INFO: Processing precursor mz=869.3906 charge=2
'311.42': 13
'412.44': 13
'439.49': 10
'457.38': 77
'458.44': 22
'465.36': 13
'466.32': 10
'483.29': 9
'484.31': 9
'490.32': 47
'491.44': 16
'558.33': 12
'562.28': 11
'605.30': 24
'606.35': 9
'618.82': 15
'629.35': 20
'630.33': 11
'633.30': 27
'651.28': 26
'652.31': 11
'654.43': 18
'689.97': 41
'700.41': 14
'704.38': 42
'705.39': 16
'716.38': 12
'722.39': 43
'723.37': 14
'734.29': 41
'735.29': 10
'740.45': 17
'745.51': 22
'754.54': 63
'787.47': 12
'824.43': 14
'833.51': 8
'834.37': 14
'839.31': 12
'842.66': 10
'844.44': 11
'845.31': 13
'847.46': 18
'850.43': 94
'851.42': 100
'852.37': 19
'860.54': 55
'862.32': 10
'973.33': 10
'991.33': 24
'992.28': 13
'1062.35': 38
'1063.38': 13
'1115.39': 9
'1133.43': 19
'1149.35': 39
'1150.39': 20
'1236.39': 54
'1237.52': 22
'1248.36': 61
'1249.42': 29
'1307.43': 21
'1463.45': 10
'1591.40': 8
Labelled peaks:
754.54	y14²⁺
1248.36	b12
860.54	precursor-H2O²⁺
1236.39	y11
490.32	y4
734.29	y6
689.97	y13²⁺
1149.35	y10
1062.35	y9
1249.42	b12 M+1
991.33	y8
605.30	y5
1237.52	y11 M+1
1307.43	y12
1150.39	y10 M+1
1133.43	b11
654.43	y12²⁺
491.44	y4 M+1
618.82	y11²⁺
1063.38	y9 M+1
845.31	y7-NH3
992.28	y8 M+1
973.33	y8-H2O
1463.45	b14
862.32	y7
735.29	y6 M+1
606.35	y5 M+1
1115.39	b11-H2O
1591.40	b15
Peptide candidates:
- TEEAASSAEKEDSQQK, 0.99
Molecular formula: C68H112N20O33; Explained intensity: 49%; Bonds covered: 13 of 15; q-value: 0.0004

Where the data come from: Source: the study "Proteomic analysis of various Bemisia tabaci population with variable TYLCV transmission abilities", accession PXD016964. Organism: Bemisia tabaci. Adults ground in liquid nitrogen, TCA-acetone precipitation, urea solubilisation, DTT reduction, MMTS blocking, trypsin digestion, SPE desalting; nanoLC C18 on LTQ Orbitrap Velos, top-10 DDA, triplicate injections with blanks. Conditions of this sample: material: whole adult insects; medium: cotton seedlings. The proteins underwent trypsin digestion. Spectra were acquired on LTQ Orbitrap Velos. Fragment tolerance: 0.5 m/z.